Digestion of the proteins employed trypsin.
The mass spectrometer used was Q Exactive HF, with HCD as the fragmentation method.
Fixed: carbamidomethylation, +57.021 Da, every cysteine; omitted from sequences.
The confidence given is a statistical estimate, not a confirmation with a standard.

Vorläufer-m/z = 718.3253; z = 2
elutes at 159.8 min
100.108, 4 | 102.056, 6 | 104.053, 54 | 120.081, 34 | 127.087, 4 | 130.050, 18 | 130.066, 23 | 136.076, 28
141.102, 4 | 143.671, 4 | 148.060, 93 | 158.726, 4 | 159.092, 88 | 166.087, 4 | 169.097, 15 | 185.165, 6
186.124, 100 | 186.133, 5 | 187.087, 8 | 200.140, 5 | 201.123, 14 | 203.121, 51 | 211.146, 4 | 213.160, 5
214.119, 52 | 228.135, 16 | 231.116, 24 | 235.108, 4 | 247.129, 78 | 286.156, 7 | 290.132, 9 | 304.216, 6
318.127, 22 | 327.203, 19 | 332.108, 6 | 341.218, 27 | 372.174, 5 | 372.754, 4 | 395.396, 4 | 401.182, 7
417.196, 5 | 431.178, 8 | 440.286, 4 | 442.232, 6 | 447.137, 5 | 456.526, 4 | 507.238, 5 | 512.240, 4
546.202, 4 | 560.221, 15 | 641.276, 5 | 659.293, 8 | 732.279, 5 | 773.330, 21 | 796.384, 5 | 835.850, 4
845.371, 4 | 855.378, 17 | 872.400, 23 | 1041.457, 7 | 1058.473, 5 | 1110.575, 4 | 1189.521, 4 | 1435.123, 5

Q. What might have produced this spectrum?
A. NVLDSEDVWMVE 0.99

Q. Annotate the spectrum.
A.
Imm-E 102.056
Imm-M 104.053
y1-H2O+ 130.050
y1+ 148.060
Imm-W 159.092
VL-CO internal 185.165
a2+ 186.124
MV-CO internal 203.121
VL internal 213.160
b2+ 214.119
MV internal 231.116
y2+ 247.129
VW internal 286.156
WM-CO internal 290.132
WM internal 318.127
b3+ 327.203
DSE internal 332.108
DVW internal 401.182
VWM internal 417.196
SEDV internal 431.178
b4+ 442.232
DSED internal 447.137
b5-NH3+ 512.240
b6-NH3+ 641.276
b7+ 773.330
b8-NH3+ 855.378
b8+ 872.400
b9-NH3+ 1041.457
b9+ 1058.473
b10+ 1189.521

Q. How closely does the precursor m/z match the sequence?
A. The error is +1.6 ppm relative to the theoretical m/z of 718.3241.